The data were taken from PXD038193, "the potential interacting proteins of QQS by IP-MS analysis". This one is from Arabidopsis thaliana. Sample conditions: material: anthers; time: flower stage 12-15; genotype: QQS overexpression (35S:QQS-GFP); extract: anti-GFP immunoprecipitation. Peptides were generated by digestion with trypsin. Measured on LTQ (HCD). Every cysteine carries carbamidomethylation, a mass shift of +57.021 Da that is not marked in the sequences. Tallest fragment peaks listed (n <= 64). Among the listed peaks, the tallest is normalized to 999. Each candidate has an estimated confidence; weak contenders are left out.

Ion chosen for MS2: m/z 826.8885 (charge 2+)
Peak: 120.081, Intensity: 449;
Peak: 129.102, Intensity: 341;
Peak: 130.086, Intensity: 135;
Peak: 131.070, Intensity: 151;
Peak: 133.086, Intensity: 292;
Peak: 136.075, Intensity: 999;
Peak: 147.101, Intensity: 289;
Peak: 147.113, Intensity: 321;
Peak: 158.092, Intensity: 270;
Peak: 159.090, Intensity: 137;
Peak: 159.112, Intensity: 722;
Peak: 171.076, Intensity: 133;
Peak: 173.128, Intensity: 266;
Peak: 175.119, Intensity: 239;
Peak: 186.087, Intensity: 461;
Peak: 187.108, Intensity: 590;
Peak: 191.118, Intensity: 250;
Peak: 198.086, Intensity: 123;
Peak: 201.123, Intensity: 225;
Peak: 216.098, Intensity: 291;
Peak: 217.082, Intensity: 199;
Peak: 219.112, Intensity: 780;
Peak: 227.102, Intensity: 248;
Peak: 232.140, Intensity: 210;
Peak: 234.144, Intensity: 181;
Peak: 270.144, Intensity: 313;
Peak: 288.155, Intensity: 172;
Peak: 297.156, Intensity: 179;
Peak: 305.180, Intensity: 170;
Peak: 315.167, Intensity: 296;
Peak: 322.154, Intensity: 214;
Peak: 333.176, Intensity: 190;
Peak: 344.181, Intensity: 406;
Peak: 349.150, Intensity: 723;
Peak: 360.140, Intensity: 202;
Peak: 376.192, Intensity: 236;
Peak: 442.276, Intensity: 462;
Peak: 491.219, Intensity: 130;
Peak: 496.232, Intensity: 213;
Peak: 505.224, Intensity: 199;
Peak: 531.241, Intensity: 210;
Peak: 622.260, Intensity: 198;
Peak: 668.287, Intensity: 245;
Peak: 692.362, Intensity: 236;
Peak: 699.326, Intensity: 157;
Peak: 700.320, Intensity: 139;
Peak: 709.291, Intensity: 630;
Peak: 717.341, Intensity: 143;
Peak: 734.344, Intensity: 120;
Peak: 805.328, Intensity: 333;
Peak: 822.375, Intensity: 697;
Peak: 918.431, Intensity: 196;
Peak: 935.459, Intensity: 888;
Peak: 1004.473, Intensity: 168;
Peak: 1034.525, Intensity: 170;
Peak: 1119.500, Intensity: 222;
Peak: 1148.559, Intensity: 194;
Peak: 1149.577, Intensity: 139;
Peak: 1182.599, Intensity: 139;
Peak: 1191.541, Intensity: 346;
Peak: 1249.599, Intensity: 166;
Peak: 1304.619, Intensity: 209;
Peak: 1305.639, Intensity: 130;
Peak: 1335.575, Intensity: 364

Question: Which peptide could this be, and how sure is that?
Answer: NAYICLIHYGDGEK
Conf.: 0.99
Other possibilities: none

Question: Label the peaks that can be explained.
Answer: [(147.113, "y1"), (333.176, "y3"), (505.224, "y5"), (668.287, "y6"), (918.431, "y8"), (1191.541, "y10"), (1304.619, "y11"), (734.344, "y12++"), (186.087, "b2"), (349.150, "b3"), (622.260, "b5"), (1148.559, "b9"), (129.102, "y1-H2O"), (130.086, "y1-NH3"), (315.167, "y3-H2O"), (717.341, "b6-H2O"), (158.092, "a2"), (136.075, "imm Y")]

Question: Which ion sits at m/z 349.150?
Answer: Peak at m/z 349.150, assigned b3: the first 3 residues (NAY), charge 1+.

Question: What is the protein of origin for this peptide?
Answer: Large ribosomal subunit protein uL2cz/uL2cy (rpl2-A, P56791), residues 86 to 99 (other genes whose proteins hold it: 1).

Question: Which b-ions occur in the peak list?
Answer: b2, b3, b5 and b9.

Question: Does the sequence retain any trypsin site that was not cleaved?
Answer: Missed sites: 0.